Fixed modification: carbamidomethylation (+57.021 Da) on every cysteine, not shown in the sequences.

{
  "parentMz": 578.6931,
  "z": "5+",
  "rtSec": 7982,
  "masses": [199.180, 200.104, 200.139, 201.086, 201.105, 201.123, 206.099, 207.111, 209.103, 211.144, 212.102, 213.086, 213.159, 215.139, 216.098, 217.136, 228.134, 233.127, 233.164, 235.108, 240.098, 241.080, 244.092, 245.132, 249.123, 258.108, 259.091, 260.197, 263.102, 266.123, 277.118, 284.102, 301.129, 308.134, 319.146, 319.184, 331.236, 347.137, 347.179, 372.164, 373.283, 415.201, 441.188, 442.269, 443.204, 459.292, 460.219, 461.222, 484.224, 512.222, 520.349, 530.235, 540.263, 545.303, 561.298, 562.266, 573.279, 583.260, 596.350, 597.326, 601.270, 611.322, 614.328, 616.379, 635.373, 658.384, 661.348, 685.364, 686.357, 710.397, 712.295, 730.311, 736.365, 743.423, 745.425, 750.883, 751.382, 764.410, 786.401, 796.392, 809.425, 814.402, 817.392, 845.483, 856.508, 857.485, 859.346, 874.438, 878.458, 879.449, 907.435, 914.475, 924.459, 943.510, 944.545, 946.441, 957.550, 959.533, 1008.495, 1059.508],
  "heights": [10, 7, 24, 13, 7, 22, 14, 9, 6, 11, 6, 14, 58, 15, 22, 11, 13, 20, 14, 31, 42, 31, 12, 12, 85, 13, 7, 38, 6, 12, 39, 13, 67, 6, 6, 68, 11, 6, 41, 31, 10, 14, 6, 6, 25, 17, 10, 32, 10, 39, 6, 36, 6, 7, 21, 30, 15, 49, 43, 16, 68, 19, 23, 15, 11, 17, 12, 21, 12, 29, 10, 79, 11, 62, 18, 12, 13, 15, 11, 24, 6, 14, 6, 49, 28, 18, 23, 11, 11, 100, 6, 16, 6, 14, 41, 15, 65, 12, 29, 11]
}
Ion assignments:
260.197	y2
331.236	y3
459.292	y4
596.350	y5
743.423	y6
856.508	y7
957.550	y8
301.129	b2
372.164	b3
443.204	b4
530.235	b5
601.270	b6
730.311	b7
859.346	b8
442.269	y4-17
512.222	b5-18
583.260	b6-18
712.295	b7-18
573.279	a6
Matches:
- YHAASAEEQATIERNPYTIFHQALK selected as M+1 85%
Modifications: none; Monoisotopic mass: 2887.4253 Da; Share of listed intensity explained: 32%; Bond coverage: 14 of 24; Protein: Small ribosomal subunit protein uS7m (MRPS7, Q9Y2R9); Protein positions: 126-150; Organism: Homo sapiens; Neutral mass: 2888.429 Da (M+1 peak); Residues the ladder does not order: Y1-H2, Q9-Y17, L24-K25

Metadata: Taxon: Homo sapiens. The digest was prepared with trypsin. The method of fragmentation was HCD.